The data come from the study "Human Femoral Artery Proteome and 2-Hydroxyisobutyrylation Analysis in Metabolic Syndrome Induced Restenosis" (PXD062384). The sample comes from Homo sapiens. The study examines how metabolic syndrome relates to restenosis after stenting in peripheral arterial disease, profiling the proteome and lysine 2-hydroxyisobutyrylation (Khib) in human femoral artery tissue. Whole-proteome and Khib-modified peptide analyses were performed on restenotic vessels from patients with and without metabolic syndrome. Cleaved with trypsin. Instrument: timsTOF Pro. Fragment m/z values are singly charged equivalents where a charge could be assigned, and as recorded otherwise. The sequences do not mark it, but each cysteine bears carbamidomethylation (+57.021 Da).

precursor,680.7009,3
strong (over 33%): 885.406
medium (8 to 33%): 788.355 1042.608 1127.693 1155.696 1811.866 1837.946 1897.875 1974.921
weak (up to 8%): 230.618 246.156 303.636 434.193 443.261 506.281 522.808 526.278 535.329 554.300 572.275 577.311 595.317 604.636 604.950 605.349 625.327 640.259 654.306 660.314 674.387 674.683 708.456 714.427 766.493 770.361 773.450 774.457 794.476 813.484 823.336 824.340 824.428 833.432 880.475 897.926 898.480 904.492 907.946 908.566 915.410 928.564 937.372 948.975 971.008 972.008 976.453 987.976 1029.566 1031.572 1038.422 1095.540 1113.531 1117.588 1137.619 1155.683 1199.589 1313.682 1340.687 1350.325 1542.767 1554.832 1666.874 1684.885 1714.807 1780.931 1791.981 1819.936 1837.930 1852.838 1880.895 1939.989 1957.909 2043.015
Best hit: FTSLRPLLGGIPESGGPDAR
Certainty: good, 90%
Mods: none | Calculated mass: 2039.0800 Da | Precursor error: +0.4 ppm | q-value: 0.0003 | Protein: Nurim (NRM, Q8IXM6) | Measured neutral mass: 2039.081 Da | Order not fixed by the main ion series: F1-T2, S3-R5, P6-L8, E13-S14, G15-D18, A19-R20
Assigned peaks: y2 246.156, y6 572.275, y8 788.355, y9 885.406, y18 1791.981, b5 605.349, b8 928.564, b10 1042.608, b11 1155.683, a11 1127.693